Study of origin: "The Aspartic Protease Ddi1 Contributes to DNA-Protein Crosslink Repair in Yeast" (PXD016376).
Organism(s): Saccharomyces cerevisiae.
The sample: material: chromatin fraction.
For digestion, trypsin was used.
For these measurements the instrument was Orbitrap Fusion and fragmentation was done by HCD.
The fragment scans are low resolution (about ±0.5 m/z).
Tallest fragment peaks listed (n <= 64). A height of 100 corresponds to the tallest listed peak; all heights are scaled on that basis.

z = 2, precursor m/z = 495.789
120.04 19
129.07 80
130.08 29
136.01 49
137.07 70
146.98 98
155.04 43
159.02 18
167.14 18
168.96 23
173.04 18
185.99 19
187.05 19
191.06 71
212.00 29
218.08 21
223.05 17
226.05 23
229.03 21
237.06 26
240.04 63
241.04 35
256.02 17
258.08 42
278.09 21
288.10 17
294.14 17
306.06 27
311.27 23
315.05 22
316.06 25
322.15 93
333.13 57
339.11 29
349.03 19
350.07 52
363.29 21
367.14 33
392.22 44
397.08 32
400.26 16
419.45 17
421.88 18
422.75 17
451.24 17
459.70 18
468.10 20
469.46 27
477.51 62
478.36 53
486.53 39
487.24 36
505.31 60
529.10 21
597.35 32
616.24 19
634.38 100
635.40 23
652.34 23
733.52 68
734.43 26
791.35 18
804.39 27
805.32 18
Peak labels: y(1) +K[+8.0142] (155.04); y(3) +AR[+10.0083] (392.22); y(4) +I (505.31); y(5) +E (634.38); y(6) +V (733.52); y(6) 2+ (367.14); b(2) +EQ (258.08); y(1)-H2O (137.07); b(2)-H2O (240.04); b(3)-H2O (339.11); b(4)-H2O (468.10); b(6)-H2O (652.34); prec-H2O 2+ (486.53); y(5) isotope (635.40); y(6) isotope (734.43)
Proposed peptide: EQVEIAR[+10.0083]K[+8.0142] (prob. 99%)
Calculated mass: 989.5625 Da | Intensity explained: 31% | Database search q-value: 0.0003 | Precursor neutral mass: 989.563 Da